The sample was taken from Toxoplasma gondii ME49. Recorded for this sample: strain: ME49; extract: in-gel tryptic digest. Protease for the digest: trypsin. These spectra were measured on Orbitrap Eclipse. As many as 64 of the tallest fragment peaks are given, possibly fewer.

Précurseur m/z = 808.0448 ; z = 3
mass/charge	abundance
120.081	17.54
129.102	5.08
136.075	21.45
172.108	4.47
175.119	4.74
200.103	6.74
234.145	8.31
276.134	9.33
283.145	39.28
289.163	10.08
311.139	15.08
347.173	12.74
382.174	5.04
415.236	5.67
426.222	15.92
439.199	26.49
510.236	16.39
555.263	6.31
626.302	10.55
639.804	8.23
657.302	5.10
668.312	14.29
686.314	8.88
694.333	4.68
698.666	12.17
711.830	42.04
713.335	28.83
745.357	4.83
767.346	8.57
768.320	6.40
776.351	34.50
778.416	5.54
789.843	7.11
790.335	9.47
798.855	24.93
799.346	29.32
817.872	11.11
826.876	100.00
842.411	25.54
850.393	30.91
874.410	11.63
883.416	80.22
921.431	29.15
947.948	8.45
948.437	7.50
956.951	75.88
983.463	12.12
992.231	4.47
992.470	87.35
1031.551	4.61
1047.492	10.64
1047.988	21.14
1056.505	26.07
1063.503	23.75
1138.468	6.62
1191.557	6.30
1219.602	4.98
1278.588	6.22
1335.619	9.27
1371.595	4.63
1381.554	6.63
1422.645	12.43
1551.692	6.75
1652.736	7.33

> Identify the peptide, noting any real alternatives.
YFQAFLTESGSQAAAHSAEHGGR
How sure: 0.99

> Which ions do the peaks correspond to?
{"y1": 175.119, "y3": 289.163, "y4": 426.222, "y5": 555.263, "y6": 626.302, "y7": 713.335, "y8": 850.393, "y9": 921.431, "y10": 992.470, "y11": 1063.503, "y12": 1191.557, "y13": 1278.588, "y13^2+": 639.804, "y14": 1335.619, "y14^2+": 668.312, "y15": 1422.645, "y15^2+": 711.830, "y16": 1551.692, "y16^2+": 776.351, "y17": 1652.736, "y17^2+": 826.876, "y18^2+": 883.416, "y19^2+": 956.951, "y21^2+": 1056.505, "b2": 311.139, "b3": 439.199, "b4": 510.236, "b5": 657.302, "y16-H2O^2+": 767.346, "y17-H2O^2+": 817.872, "y18-H2O^2+": 874.410, "y19-H2O^2+": 947.948, "y19-NH3^2+": 948.437, "y21-H2O^2+": 1047.492, "y21-NH3^2+": 1047.988, "a2": 283.145, "int QA-CO": 172.108, "int QA": 200.103, "int FQ": 276.134, "int FQA": 347.173, "Imm-F": 120.081, "Imm-Y": 136.075}

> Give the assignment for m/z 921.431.
m/z 921.431: y9, the last 9 residues (AHSAEHGGR), charge 1+.

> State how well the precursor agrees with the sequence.
The expected m/z is 808.0439, making the error +1.1 ppm.